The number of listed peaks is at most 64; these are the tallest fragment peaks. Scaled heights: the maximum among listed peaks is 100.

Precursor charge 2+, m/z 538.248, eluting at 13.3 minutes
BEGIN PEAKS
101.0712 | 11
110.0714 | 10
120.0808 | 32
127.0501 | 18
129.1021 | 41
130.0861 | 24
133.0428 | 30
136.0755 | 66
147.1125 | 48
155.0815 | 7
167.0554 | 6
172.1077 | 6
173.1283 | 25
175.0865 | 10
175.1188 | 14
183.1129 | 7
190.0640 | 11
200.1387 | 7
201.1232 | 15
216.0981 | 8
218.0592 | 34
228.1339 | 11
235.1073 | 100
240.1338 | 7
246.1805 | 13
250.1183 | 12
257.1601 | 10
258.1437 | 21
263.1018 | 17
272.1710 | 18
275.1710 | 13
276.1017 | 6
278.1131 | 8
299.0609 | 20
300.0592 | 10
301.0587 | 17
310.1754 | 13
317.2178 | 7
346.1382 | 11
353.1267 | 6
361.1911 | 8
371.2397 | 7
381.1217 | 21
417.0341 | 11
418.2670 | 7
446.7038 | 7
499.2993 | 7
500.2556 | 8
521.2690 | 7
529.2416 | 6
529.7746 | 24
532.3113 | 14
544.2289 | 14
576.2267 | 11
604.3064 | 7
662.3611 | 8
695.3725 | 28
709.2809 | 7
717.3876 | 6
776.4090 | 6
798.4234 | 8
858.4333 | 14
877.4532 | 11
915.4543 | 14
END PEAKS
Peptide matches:
  C[Carbamidomethyl]GYYNTAVK: 0.99
Modifications: carbamidomethylation on C1; Theoretical neutral mass: 1074.4804 Da; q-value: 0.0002; Protein: E3 ubiquitin-protein transferase MAEA (MAEA, Q7L5Y9); Position in protein: 136-144; Species: Homo sapiens; Residues the ladder does not order: none
Assigned peaks:
BEGIN PEAKS
101.0712 | 11 (none)
110.0714 | 10 (none)
120.0808 | 32 (none)
127.0501 | 18 (none)
129.1021 | 41 (y1-H2O)
130.0861 | 24 (y1-NH3)
133.0428 | 30 (a1)
136.0755 | 66 (Imm-Y)
147.1125 | 48 (y1)
155.0815 | 7 (none)
167.0554 | 6 (none)
172.1077 | 6 (none)
173.1283 | 25 (none)
175.0865 | 10 (none)
175.1188 | 14 (none)
183.1129 | 7 (none)
190.0640 | 11 (a2)
200.1387 | 7 (none)
201.1232 | 15 (y4-NH3^2)
216.0981 | 8 (none)
218.0592 | 34 (b2)
228.1339 | 11 (none)
235.1073 | 100 (none)
240.1338 | 7 (none)
246.1805 | 13 (y2)
250.1183 | 12 (none)
257.1601 | 10 (none)
258.1437 | 21 (y5-NH3^2)
263.1018 | 17 (none)
272.1710 | 18 (none)
275.1710 | 13 (none)
276.1017 | 6 (none)
278.1131 | 8 (none)
299.0609 | 20 (none)
300.0592 | 10 (none)
301.0587 | 17 (none)
310.1754 | 13 (none)
317.2178 | 7 (y3)
346.1382 | 11 (none)
353.1267 | 6 (a3)
361.1911 | 8 (none)
371.2397 | 7 (none)
381.1217 | 21 (b3)
417.0341 | 11 (none)
418.2670 | 7 (y4)
446.7038 | 7 (none)
499.2993 | 7 (none)
500.2556 | 8 (none)
521.2690 | 7 (none)
529.2416 | 6 (precursor-H2O^2)
529.7746 | 24 (none)
532.3113 | 14 (y5)
544.2289 | 14 (none)
576.2267 | 11 (none)
604.3064 | 7 (none)
662.3611 | 8 (none)
695.3725 | 28 (y6)
709.2809 | 7 (none)
717.3876 | 6 (none)
776.4090 | 6 (none)
798.4234 | 8 (none)
858.4333 | 14 (y7)
877.4532 | 11 (none)
915.4543 | 14 (y8)
END PEAKS

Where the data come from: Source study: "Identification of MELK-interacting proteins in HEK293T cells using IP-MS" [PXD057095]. Sample from Homo sapiens. Experimental condition: strain: HEK293T; material: cell lysate; extract: anti-FLAG immunoprecipitate, 3×FLAG peptide eluate; time: 48 h after transfection. Protease used: trypsin. Run on Q Exactive HF, fragmented with HCD.